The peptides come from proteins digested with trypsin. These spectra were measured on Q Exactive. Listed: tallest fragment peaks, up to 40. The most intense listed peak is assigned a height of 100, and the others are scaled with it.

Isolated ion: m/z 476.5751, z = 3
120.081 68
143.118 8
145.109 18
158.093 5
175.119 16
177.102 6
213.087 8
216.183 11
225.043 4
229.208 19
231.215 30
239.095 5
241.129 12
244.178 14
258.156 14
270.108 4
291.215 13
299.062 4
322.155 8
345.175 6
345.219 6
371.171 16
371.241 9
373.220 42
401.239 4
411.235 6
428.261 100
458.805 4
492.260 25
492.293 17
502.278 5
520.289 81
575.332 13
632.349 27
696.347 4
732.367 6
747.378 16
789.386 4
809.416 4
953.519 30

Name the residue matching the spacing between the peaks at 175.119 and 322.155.
Observed difference: 147.036. Matching residue: methionine (M) with oxidation. Residue mass: 147.035.

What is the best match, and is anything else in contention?
1. [+144.1021]-VEFPDGFGLM[+15.9949]R	0.99

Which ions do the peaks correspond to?
- 120.08: imm F
- 145.11: intact tag
- 158.09: y1-NH3+
- 175.12: y1+
- 213.09: int(PD)
- 216.18: a1+
- 244.18: b1+
- 258.16: y2-CH4SO+
- 270.11: int(PDG)
- 322.16: y2+
- 371.24: y3-CH4SO+
- 373.22: b2+
- 428.26: y4-CH4SO+
- 492.26: y4+
- 492.29: a3+
- 502.28: b3-H2O+
- 520.29: b3+
- 575.33: y5-CH4SO+
- 632.35: y6-CH4SO+
- 696.35: y6+
- 732.37: b5+
- 747.38: y7-CH4SO+
- 789.39: b6+

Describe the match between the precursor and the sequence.
-0.1 ppm, based on a calculated m/z of 476.5752.

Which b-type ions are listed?
b1, b2, b3, b5 and b6.

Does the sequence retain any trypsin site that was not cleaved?
The peptide contains none.

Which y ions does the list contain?
y1, y2, y4 and y6.